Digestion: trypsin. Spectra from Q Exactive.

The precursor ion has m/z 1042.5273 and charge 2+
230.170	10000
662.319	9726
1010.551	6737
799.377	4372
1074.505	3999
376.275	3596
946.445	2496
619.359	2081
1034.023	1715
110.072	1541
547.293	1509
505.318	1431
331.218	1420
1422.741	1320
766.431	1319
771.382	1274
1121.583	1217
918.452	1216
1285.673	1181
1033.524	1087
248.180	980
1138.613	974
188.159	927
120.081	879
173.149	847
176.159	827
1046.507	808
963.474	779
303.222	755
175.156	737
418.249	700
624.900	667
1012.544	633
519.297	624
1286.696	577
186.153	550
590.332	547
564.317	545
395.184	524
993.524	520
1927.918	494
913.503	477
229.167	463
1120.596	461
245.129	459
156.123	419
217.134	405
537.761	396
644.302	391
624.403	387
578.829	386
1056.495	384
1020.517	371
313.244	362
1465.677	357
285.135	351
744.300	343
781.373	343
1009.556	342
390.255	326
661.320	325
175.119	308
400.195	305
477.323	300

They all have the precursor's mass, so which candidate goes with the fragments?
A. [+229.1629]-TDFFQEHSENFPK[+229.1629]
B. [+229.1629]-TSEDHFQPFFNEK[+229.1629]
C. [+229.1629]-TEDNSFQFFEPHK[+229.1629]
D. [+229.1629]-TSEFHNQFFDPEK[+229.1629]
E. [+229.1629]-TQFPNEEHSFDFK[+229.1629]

Choice B, [+229.1629]-TSEDHFQPFFNEK[+229.1629]. The number of matched b and y ions is 2 for A, 17 for B, 2 for C, 5 for D and 3 for E.

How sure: 0.99
Ions assigned: intact tag = 230.170, b4 = 662.319, y6 = 1010.551, b5 = 799.377, b7 = 1074.505, y1 = 376.275, b6 = 946.445, y3 = 619.359, p-NH3++ = 1034.023, Imm-H = 110.072, b3 = 547.293, y2 = 505.318, b1 = 331.218, y9 = 1422.741, y4 = 766.431, a5 = 771.382, y7-NH3 = 1121.583, a6 = 918.452, y8 = 1285.673, p-H2O++ = 1033.524, y7 = 1138.613, Imm-F = 120.081, a7 = 1046.507, a1 = 303.222, b2 = 418.249, a3 = 519.297, y6-NH3 = 993.524, y5 = 913.503, y7-H2O = 1120.596, int(PF) = 245.129, int(PF-CO) = 217.134, b7++ = 537.761, b4-H2O = 644.302, b7-H2O = 1056.495, int(HF) = 285.135, b5-H2O = 781.373, a2 = 390.255